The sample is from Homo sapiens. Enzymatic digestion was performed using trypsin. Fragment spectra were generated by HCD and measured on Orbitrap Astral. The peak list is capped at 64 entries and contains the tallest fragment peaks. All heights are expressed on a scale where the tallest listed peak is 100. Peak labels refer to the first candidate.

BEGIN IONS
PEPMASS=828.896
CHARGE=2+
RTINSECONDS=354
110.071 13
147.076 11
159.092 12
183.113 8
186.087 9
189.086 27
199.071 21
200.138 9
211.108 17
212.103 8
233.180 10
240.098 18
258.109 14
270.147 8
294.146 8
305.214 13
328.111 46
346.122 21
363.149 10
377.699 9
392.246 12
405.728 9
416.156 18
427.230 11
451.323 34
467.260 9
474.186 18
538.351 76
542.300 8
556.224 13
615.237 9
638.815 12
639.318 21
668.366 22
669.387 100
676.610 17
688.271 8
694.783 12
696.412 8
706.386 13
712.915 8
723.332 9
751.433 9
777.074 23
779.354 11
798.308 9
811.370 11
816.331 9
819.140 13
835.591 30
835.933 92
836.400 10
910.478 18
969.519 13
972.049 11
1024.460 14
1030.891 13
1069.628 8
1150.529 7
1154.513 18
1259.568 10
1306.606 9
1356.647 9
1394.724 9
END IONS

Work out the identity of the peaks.
159.092: Imm-W, 189.086: a2, 199.071: b2-H2O, 305.214: cleaved tag, 328.111: b3-H2O, 346.122: b3, 416.156: internal DNW, 451.323: y1, 474.186: b4, 538.351: y2, 556.224: b5-NH3, 669.387: y3, 688.271: b6, 969.519: y5

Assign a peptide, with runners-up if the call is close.
DTEQVDNWMSK[+304.2071]
Chance of being right: 99%

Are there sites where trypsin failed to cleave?
Missed sites: 0.